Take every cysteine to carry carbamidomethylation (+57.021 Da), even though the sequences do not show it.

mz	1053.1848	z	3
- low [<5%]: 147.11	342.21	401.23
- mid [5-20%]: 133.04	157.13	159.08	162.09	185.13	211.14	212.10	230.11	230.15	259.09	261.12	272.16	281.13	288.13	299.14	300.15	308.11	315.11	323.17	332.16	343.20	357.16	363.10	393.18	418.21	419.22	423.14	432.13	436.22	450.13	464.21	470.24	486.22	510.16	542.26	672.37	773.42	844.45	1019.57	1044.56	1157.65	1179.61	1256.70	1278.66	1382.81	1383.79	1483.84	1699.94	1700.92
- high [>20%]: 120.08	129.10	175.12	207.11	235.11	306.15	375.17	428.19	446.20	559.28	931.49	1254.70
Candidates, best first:
#1 SFASALADFCSDSVSETKPILSATLPTGER | 0.99
PTMs: only the fixed ones | Monoisotopic mass: 3156.5285 Da | Intensity explained: 76% | Bond coverage: 16 of 29 | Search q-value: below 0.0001 | Source protein: Type IV secretion system protein (pilX11, B1VJ56) | Protein positions: 59-88 | Observed mass: 3156.533 Da
Peak labels: {"imm F": 120.08, "imm C(cam)": 133.04, "int. AL-CO": 157.13, "int. AS": 159.08, "y1": 175.12, "int. AL": 185.13, "a2": 207.11, "int. PI": 211.14, "int. ASA-H2O": 212.10, "int. ASA": 230.11, "int. TK": 230.15, "b2": 235.11, "int. SAL": 272.16, "b3-H2O": 288.13, "int. LAD": 300.15, "b3": 306.15, "int. FC": 308.11, "int. ASAL": 343.20, "int. CSD": 363.10, "b4-H2O": 375.17, "b4": 393.18, "int. DFC": 423.14, "a5": 436.22, "b5-H2O": 446.20, "int. CSDS": 450.13, "b5": 464.21, "y5-NH3": 542.26, "y5": 559.28, "y6": 672.37, "y7": 773.42, "y8": 844.45, "y9": 931.49, "y10": 1044.56, "y11": 1157.65, "y12": 1254.70, "y13": 1382.81, "y14": 1483.84, "y16": 1699.94}

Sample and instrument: Species in the dataset: Candida albicans and Proteus mirabilis HI4320. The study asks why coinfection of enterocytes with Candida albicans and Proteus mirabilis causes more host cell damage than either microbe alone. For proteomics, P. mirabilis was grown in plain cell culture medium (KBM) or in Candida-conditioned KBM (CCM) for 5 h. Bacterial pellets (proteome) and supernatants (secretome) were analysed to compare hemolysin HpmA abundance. Recorded for this sample: strain: HI4320; medium: KBM cell culture medium; treatment: none (unconditioned medium); time: 5 h. Digestion enzyme: trypsin. MS/MS acquired on Q Exactive HF.